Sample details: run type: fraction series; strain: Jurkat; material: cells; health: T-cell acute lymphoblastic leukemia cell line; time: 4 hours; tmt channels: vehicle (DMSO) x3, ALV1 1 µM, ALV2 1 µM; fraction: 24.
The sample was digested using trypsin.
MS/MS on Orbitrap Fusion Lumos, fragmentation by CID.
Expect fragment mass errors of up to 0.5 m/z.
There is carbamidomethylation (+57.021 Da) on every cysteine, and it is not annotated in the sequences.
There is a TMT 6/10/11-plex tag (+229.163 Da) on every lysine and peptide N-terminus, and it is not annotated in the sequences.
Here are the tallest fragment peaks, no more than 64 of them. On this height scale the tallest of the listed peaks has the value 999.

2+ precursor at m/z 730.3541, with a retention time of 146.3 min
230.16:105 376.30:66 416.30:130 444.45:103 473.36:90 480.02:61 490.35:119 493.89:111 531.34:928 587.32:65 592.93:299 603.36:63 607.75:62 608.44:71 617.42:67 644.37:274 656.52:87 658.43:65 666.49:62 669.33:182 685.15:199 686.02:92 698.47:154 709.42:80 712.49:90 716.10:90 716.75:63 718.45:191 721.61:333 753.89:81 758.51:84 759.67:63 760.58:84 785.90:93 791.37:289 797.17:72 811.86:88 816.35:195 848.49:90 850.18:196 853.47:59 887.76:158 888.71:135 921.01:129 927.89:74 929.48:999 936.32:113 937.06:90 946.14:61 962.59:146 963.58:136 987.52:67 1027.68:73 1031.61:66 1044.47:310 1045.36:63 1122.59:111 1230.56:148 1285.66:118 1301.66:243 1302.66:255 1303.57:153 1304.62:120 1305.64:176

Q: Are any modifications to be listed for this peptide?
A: Modifications to report: none.

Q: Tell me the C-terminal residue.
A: That is arginine (R).

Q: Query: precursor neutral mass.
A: Result 1458.694 Da; calc: (m/z − 1.00728) × 2.

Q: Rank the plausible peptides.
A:
1. WDLFGNCYR: confident

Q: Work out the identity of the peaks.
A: 416.30: b1 | 531.34: b2 | 644.37: b3 | 669.33: y5 | 721.61: prec-H2O 2+ | 791.37: b4 | 816.35: y6 | 848.49: b5 | 929.48: y7 | 962.59: b6 | 1044.47: y8 | 1045.36: y8 iso1 | 1122.59: b7 | 1285.66: b8

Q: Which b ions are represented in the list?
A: b1, b2, b3, b4, b5, b6, b7 and b8.

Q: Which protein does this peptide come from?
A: Cohesin subunit SA-1 (STAG1, Q8WVM7), residues 710 to 718.